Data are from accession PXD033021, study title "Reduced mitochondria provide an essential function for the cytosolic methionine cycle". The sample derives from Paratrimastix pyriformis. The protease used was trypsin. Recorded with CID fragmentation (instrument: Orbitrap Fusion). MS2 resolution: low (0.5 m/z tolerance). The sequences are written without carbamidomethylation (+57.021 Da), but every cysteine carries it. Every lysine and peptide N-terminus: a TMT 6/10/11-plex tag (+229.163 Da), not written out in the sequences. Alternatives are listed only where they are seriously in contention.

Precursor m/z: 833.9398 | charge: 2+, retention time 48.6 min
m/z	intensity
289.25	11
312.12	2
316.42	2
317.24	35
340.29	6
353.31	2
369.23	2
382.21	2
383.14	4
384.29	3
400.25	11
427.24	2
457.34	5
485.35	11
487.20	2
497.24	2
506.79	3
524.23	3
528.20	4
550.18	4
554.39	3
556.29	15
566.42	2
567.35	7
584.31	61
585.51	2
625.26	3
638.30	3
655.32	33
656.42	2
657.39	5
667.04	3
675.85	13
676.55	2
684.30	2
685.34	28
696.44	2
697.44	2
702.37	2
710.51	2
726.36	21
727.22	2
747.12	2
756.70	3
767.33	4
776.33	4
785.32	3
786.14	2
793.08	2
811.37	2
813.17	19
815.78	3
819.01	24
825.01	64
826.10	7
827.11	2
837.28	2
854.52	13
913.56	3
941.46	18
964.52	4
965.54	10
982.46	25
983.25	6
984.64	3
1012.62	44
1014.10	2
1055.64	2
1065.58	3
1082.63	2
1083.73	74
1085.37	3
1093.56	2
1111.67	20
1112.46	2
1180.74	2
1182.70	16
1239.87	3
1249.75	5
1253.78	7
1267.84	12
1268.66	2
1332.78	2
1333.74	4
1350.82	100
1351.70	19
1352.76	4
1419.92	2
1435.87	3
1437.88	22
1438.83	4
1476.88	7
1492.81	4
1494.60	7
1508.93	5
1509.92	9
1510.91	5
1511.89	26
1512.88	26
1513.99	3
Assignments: 400.25 = y4; 487.20 = y5 +S; 584.31 = y6 +P; 655.32 = y7 +A; 726.36 = y8 +A; 854.52 = y9 +Q; 982.46 = y10 +Q; 1111.67 = y11 +E; 1182.70 = y12 +A; 1253.78 = y13 +A; 1350.82 = y14 +P; 675.85 = y14++; 317.24 = b1 +S; 485.35 = b3 +PA; 556.29 = b4 +A; 685.34 = b5 +E; 813.17 = b6 +Q; 941.46 = b7 +Q; 1012.62 = b8 +A; 1083.73 = b9 +A; 1180.74 = b10 +P; 1267.84 = b11 +S; 1435.87 = b13 +PA; 1492.81 = b14 +G; 383.14 = y4-NH3; 566.42 = y6-H2O; 567.35 = y6-NH3; 638.30 = y7-NH3; 964.52 = y10-H2O; 965.54 = y10-NH3; 1332.78 = y14-H2O; 1333.74 = y14-NH3; 1065.58 = b9-H2O; 1249.75 = b11-H2O; 289.25 = a1; 457.34 = a3; 657.39 = a5; 785.32 = a6; 913.56 = a7; 825.01 = prec-H2O++; 585.51 = y6 isotope; 656.42 = y7 isotope; 727.22 = y8 isotope; 1268.66 = b11 isotope; 1351.70 = y14 isotope
Candidates:
- SPAAEQQAAPSPAGR 99%
Modified residues: only the fixed ones
Elemental formula: C67[13C]4H116N21[15N]O24
Calculated monoisotopic mass: 1665.8637 Da
Precursor mass error: +0.8 ppm
Matched intensity: 74%
Bonds covered: 13 of 14
Protein: Nucleolar GTP-binding protein 2 (PAPYR_4925, A0ABQ8UL22)
Taxon: Paratrimastix pyriformis
Observed mass: 1665.865 Da
Residues the ladder does not order: P12-A13